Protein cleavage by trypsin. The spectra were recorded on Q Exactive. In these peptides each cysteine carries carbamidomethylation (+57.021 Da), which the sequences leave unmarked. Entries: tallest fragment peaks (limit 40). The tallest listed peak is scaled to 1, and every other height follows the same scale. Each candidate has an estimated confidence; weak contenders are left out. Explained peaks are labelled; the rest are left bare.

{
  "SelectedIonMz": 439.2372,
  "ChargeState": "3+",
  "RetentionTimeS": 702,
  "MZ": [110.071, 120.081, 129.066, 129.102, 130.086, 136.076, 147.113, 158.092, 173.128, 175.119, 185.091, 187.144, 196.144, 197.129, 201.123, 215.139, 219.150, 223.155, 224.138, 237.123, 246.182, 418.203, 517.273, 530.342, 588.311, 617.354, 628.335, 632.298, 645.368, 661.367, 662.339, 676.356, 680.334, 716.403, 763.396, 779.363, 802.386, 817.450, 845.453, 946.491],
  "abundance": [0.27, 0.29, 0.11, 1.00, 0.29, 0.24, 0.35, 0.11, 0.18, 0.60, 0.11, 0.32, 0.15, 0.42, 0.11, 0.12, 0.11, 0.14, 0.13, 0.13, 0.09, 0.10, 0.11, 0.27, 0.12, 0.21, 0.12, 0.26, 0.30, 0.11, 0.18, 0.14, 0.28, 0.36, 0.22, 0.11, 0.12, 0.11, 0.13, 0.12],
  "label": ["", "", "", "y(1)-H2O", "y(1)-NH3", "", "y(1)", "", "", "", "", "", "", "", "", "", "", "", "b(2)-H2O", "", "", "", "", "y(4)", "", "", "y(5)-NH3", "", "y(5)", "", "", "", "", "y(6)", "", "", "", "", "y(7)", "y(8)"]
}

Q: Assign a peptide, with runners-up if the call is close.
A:
- QLQTEADNLRK (prob. 99%)

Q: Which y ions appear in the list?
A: y1, y4, y5, y6, y7 and y8.

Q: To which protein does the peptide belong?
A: Leucine-rich repeat-containing protein 47 (411407, A0A7M7R8B1), residues 387 to 397.

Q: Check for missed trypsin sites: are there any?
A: The sequence shows 1: after R10.

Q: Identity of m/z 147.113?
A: Peak m/z 147.113 -> y(1): the last residue (K), charge 1+.